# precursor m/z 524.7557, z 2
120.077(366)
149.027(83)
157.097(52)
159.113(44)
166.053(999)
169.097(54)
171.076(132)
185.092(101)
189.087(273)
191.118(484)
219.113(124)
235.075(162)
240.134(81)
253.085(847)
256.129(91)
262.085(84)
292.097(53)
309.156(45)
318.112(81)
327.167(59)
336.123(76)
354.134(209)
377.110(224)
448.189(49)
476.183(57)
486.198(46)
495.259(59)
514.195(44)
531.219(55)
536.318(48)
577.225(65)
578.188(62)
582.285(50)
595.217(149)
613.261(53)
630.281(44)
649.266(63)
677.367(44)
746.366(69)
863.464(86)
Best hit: SPAPAASITSM[+15.9949] [near certain, 98%]
Elemental formula: C43H73N11O17S
Monoisotopic mass: 1047.4907 Da
Explained intensity: 55%
Bonds covered: 7 of 10
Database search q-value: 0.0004
What each peak is: 166.053 is y1; 253.085 is y2; 354.134 is y3; 185.092 is b2; 256.129 is b3; 495.259 is b6; 582.285 is b7; 189.087 is y2-CH4SO; 235.075 is y2-H2O; 336.123 is y3-H2O; 677.367 is b8-H2O; 157.097 is a2; 169.097 is int. PA; 240.134 is int. APA; 327.167 is int. PAAS

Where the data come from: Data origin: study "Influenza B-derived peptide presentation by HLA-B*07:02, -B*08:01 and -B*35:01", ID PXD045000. Sample source (organism): Homo sapiens. No digest: the peptides were measured without adding a protease. Acquisition instrument: Q Exactive.